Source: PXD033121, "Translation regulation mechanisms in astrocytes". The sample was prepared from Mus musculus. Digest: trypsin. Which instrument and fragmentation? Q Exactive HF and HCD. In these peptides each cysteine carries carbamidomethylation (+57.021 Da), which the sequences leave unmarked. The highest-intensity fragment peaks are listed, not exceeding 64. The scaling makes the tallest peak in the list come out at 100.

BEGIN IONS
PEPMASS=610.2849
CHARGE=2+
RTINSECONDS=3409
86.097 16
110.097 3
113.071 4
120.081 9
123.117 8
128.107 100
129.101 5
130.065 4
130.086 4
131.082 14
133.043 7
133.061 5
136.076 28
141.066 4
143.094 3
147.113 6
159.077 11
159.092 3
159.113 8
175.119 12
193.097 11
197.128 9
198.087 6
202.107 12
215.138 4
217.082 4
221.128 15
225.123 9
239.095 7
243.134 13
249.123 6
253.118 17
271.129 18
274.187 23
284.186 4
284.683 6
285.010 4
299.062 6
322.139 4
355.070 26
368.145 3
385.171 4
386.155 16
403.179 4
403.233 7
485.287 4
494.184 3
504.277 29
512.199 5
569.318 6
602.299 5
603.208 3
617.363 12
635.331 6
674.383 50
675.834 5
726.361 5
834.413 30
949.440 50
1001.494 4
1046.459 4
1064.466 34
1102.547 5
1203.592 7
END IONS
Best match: [Acetyl]-LDDCGLTEVR (more likely than not, 80%)
Labelled peaks:
ion	m/z
imm L/I	86.097
a1+	128.107
imm C(cam)	133.043
y1+	175.119
internal LT-H2O	197.128
internal LT	215.138
a2+	243.134
b2-H2O+	253.118
b2+	271.129
y2+	274.187
b3-H2O+	368.145
b3+	386.155
y3+	403.233
y4+	504.277
b5+	603.208
y5+	617.363
y6+	674.383
y7+	834.413
y8+	949.440
y9-H2O+	1046.459
y9+	1064.466